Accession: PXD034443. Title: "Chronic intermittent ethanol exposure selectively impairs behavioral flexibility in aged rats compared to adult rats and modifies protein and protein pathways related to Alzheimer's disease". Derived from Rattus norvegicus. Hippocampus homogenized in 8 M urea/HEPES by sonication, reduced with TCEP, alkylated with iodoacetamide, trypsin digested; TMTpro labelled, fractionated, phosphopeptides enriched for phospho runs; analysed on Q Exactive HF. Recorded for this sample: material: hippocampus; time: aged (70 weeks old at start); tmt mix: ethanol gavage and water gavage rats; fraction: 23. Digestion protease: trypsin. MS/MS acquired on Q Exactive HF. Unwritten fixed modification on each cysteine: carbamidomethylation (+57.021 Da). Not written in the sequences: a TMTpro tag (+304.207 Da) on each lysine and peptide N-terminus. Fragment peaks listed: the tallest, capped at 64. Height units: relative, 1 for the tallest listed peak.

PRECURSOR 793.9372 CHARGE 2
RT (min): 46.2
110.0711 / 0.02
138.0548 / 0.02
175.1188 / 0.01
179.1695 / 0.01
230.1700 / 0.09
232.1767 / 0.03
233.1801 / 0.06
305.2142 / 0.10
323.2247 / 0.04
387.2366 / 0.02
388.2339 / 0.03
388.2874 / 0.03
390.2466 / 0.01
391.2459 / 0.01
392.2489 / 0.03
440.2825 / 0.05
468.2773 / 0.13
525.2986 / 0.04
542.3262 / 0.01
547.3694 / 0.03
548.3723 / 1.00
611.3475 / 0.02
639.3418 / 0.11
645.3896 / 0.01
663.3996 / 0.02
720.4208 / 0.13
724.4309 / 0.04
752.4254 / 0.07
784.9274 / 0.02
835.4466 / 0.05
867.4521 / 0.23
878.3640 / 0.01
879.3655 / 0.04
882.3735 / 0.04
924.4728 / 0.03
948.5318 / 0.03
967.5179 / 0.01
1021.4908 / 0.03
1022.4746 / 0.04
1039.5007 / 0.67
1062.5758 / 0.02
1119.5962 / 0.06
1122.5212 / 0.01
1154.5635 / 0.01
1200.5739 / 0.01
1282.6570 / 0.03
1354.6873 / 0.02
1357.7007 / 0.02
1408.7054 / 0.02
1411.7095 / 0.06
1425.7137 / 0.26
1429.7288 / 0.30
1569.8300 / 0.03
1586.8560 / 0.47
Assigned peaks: y2 +PK (548.3723), y3 +D (663.3996), y4 +G (720.4208), y5 +D (835.4466), y6 +L (948.5318), y7 +N (1062.5758), y8 +G (1119.5962), b1 +Y (468.2773), b2 +G (525.2986), b3 +N (639.3418), b4 +L (752.4254), b5 +D (867.4521), b6 +G (924.4728), b7 +D (1039.5007), y3-H2O (645.3896), b7-H2O (1021.4908), b7-NH3 (1022.4746), a1 (440.2825), a3 (611.3475), a4 (724.4309), precursor-H2O²⁺ (784.9274), precursor (1586.8560), whole tag (305.2142)
Peptide: YGNLDGDPK
Posterior probability: 99%
PTMs: only the fixed ones; Theoretical neutral mass: 1585.8597 Da; Bonds covered: 7 of 8; From protein: Myotubularin related protein 7 (Mtmr7, A0A8I6GGY0); Position in protein: 409-417; Protein's organism: Rattus norvegicus; Measured neutral mass: 1585.860 Da